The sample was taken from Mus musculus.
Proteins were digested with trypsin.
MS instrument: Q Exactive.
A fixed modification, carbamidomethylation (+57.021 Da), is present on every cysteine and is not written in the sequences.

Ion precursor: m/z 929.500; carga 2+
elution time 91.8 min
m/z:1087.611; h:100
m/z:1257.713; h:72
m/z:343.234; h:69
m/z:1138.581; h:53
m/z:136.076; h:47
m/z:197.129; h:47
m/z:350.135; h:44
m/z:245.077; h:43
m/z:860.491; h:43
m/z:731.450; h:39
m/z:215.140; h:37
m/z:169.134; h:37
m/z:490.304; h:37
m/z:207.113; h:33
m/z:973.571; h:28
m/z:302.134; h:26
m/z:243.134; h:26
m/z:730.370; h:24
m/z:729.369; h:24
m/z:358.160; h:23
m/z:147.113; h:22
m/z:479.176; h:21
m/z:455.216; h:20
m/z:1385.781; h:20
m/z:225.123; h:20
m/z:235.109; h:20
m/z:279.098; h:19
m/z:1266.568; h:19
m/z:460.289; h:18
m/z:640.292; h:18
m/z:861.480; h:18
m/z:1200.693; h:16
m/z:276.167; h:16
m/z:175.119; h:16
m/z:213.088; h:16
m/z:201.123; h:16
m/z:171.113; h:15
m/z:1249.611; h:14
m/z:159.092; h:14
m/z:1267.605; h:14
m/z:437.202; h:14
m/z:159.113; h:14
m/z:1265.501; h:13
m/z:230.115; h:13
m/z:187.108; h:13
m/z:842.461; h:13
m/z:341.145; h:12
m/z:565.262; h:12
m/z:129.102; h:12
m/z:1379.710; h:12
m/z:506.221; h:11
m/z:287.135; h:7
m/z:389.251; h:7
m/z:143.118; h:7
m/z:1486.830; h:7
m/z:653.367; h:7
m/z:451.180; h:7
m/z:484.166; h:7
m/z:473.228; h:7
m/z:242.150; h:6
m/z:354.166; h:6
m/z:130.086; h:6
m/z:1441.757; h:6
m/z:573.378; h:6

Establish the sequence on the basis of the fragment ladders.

The neutral mass of the precursor (m/z 929.500, 2+) is 1856.985 Da.

The y ions, taken from the C-terminus, build up from water plus a proton (19.018):
y1 175.119: +156.101 = R
y2 276.167: +101.048 = T
y3 389.251: +113.084 = L/I
y4 460.289: +71.038 = A
y5 573.378: +113.089 = L/I
y7 731.450: +158.072 = maybe A + S, or G + T; order not shown
y8 860.491: +129.041 = E
y9 973.571: +113.080 = L/I
y10 1087.611: +114.040 = N
y11 1200.693: +113.082 = L/I
y12 1257.713: +57.020 = G
y13 1385.781: +128.068 = Q
y14 1486.830: +101.049 = T
How far from the last y ion to MH+? 371.16 = an unresolved gap

The b series is read from the N-terminus and starts from a proton (1.007):
b2 243.134: +242.127 = maybe E + L/I, or K + N; order not shown
b4 473.228: +230.094 = maybe E + T, or M + V; order not shown

Between the cleavages of b 243.134 and y 1486.830, by the precursor mass: 129.04 = E

That gives <242.127>ETQGLNLE<158.072>LALTR; these steps do not settle the rest. Each L may be isoleucine.

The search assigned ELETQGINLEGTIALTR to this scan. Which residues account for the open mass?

Gap 242.127 -> EL (242.127)
Gap 158.072 -> GT (158.069)
Whole peptide: calculated 1856.984 Da, measured 1856.985.

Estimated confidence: 99%
Peak labels:
175.12,y1
215.14,a2
225.12,b2-18
243.13,b2
276.17,y2
287.14,int(TQG)
354.17,b3-18
389.25,y3
455.22,b4-18
460.29,y4
473.23,b4
573.38,y5
640.29,b6-18
731.45,y7
860.49,y8
973.57,y9
1087.61,y10
1200.69,y11
1257.71,y12
1267.61,b12-18
1385.78,y13
1486.83,y14